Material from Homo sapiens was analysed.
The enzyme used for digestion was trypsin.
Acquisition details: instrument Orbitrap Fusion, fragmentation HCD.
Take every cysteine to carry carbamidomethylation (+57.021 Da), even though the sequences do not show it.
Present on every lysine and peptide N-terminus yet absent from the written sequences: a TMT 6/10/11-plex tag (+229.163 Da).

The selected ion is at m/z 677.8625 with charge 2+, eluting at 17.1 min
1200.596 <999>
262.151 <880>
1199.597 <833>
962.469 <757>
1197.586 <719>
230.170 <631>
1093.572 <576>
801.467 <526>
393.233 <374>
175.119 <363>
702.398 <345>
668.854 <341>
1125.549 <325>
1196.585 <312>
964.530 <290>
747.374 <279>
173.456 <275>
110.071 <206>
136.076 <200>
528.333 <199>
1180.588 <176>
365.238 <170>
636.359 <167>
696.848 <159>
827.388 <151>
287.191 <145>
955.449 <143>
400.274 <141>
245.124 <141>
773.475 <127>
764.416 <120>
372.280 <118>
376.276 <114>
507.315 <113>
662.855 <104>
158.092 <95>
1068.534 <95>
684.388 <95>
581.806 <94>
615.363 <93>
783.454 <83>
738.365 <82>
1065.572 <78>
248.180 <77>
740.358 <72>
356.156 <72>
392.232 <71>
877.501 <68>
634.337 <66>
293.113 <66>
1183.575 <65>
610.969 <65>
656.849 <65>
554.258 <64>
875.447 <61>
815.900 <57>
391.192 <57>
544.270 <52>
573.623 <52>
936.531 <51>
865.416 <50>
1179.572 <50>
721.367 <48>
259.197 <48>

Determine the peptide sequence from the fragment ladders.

A precursor at m/z 677.8625 with charge 2+ means a neutral mass of 1353.710 Da.

The y series is read from the C-terminus and starts from water plus a proton (19.018):
y1 175.119: +156.101 = R
y2 262.151: +87.032 = S
y3 391.192: +129.041 = E
y4 554.258: +163.066 = Y
y6 740.358: +186.100 = a gap, perhaps S + V
y7 827.388: +87.030 = S
y8 955.449: +128.061 = Q
y9 1068.534: +113.085 = L/I
Subtracting the last y ion from MH+: 286.18 = G with the terminal +229.16

Stepping through the b ions from the N-terminus, beginning from a proton (1.007):
b1 287.191: +286.184 = G with the terminal +229.16
b2 400.274: +113.083 = L/I
b3 528.333: +128.059 = Q
b4 615.363: +87.030 = S
b5 702.398: +87.035 = S
b6 801.467: +99.069 = V
b7 964.530: +163.063 = Y
b8 1093.572: +129.042 = E
Gap from the last b ion to MH+ - H2O: 243.14 = a gap, perhaps R + S

Peptide matched to the spectrum: GLQSSVYESR, computed mass 1353.709 Da. The steps do not tell L from I, so the letters chosen there are not shown by the ladders.

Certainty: 0.99
Ion assignments: 175.119 y1+ +R | 262.151 y2+ +S | 391.192 y3+ +E | 554.258 y4+ +Y | 740.358 y6+ +SV | 827.388 y7+ +S | 955.449 y8+ +Q | 1068.534 y9+ +L | 287.191 b1+ +G | 400.274 b2+ +L | 528.333 b3+ +Q | 615.363 b4+ +S | 702.398 b5+ +S | 801.467 b6+ +V | 964.530 b7+ +Y | 1093.572 b8+ +E | 158.092 y1-NH3+ | 245.124 y2-NH3+ | 684.388 b5-H2O+ | 783.454 b6-H2O+ | 259.197 a1+ | 372.280 a2+ | 773.475 a6+ | 936.531 a7+ | 1065.572 a8+ | 668.854 precursor-H2O++ | 293.113 internal-YE | 136.076 imm Y | 230.170 cleaved tag